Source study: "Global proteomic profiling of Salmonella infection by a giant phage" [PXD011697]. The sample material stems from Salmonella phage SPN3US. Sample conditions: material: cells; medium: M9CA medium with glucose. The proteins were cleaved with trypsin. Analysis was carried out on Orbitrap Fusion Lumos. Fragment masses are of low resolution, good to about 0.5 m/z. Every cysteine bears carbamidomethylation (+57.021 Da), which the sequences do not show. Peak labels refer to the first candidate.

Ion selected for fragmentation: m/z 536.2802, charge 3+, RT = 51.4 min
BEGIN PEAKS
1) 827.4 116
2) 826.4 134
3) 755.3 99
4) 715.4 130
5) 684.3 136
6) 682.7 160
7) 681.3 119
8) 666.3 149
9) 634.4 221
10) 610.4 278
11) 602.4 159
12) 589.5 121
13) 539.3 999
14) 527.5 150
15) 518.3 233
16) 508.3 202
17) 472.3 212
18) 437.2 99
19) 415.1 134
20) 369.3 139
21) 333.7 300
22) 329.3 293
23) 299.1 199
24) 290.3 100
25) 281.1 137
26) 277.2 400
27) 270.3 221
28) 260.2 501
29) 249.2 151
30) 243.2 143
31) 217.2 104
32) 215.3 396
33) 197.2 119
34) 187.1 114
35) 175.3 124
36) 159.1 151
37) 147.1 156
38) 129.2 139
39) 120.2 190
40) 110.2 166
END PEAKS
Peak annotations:
175.3	y1 +R
329.3	y3 +PG
539.3	y5 +PL
270.3	y5++
610.4	y6 +A
681.3	y7 +A
634.4	y13++
243.2	b2 +EL
437.2	b4 +PP
215.3	a2
Sequence: ELPPPASM[Oxidation]SAAPLPGR
Confidence: high
Close rivals: none
Mods: oxidation on M8
Error: +0.2 ppm
Matched intensity: 36%
Cleavages seen: 8 of 15
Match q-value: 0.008
Measured neutral mass: 1605.819 Da
Residues whose order the peaks leave open: E1-L2, P5-S9, P12-L13, P14-G15